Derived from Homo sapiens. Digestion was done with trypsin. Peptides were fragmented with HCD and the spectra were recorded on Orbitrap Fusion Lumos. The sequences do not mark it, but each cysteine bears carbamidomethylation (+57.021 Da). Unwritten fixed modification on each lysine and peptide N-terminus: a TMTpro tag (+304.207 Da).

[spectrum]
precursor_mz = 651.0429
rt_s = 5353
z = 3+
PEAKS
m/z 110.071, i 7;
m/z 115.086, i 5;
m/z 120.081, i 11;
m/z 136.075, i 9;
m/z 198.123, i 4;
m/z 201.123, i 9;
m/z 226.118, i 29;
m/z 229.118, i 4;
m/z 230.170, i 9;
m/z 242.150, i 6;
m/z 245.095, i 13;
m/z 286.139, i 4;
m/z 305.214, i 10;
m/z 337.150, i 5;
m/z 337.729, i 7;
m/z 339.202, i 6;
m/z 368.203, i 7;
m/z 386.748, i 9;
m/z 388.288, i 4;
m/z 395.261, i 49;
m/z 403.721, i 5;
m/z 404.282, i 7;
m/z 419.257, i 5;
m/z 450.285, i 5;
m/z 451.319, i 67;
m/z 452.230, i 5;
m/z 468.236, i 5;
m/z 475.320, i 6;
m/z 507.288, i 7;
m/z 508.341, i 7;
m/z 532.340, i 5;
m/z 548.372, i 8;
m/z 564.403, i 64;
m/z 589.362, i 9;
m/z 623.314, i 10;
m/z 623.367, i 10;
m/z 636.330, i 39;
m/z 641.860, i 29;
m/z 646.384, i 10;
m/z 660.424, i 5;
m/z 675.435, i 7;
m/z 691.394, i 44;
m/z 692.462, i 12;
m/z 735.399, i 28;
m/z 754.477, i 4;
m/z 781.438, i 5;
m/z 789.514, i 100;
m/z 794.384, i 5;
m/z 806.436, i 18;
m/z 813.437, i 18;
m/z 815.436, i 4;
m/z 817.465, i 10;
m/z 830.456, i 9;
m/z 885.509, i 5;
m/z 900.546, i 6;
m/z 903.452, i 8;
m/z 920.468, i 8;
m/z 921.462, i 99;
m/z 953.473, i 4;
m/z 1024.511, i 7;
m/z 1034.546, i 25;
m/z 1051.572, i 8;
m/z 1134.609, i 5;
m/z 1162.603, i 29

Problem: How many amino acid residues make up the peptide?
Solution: Number of residues: 11.

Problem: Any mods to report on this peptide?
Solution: Yes, this peptide has oxidation on W1.

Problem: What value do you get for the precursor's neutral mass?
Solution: Mass (neutral) 1950.107 Da, computed as (m/z − 1.00728) × 3.

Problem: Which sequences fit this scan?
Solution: W[Oxidation]EVADLQPQLK - 0.90

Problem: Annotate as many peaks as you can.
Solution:
* 198.123 = int(QP-CO)
* 201.123 = int(EV-CO)
* 226.118 = int(QP)
* 229.118 = int(EV)
* 242.150 = int(LQ)
* 286.139 = int(VAD)
* 305.214 = cleaved tag
* 339.202 = int(LQP)
* 386.748 = y4-NH3^2
* 395.261 = y4^2
* 451.319 = y1
* 507.288 = b1
* 564.403 = y2
* 636.330 = b2
* 675.435 = y3-NH3
* 692.462 = y3
* 735.399 = b3
* 789.514 = y4
* 806.436 = b4
* 900.546 = y5-NH3
* 903.452 = b5-H2O
* 921.462 = b5
* 1034.546 = b6
* 1134.609 = a7
* 1162.603 = b7